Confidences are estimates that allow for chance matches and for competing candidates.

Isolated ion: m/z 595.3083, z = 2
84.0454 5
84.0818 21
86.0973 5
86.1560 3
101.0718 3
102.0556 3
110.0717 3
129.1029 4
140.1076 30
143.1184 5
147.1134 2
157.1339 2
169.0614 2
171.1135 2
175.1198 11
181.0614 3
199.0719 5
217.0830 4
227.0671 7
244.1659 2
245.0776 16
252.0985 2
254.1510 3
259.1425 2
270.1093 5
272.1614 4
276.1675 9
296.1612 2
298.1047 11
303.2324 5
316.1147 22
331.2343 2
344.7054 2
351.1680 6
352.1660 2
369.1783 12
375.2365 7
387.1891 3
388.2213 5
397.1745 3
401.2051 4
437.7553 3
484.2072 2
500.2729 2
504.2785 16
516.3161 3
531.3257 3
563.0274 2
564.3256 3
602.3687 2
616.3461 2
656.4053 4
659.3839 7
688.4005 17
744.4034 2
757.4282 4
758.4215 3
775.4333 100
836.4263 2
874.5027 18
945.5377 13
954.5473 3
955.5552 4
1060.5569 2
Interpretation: EDAVSK[+56.0262]EVTR (90%)
Modified residues: propionylation on K6
Chemical formula: C49H84N14O20
Error: +2.9 ppm
Share of listed intensity explained: 66%
Bond coverage: 9 of 9
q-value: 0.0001
Source protein: Translocon-associated protein subunit gamma (SSR3, Q9UNL2)
Taxon: Homo sapiens
Observed mass: 1188.602 Da
Residues the ladder does not order: none
Ion assignments: {"775.4333": "y6", "316.1147": "b3", "874.5027": "y7", "688.4005": "y5", "245.0776": "b2", "504.2785": "y4", "945.5377": "y8", "298.1047": "b3-H2O", "175.1198": "y1", "276.1675": "y2", "375.2365": "y3", "227.0671": "b2-H2O", "143.1184": "internal AV-CO", "84.0454": "immonium E-H2O", "388.2213": "y6++", "272.1614": "internal SK[+56.0262]", "217.0830": "a2", "401.2051": "internal SK[+56.0262]E", "757.4282": "y6-H2O", "437.7553": "y7++", "254.1510": "internal SK[+56.0262]-H2O", "397.1745": "b4-H2O", "102.0556": "a1", "171.1135": "internal AV", "1060.5569": "y9", "244.1659": "internal SK[+56.0262]-CO", "344.7054": "y5++", "500.2729": "internal VSK[+56.0262]E", "484.2072": "b5-H2O", "259.1425": "y2-NH3"}

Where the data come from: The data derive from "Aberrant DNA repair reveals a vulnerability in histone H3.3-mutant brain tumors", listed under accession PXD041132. The sample was obtained from Homo sapiens. The proteins were cleaved with trypsin. Run on Q Exactive HF, fragmented with HCD.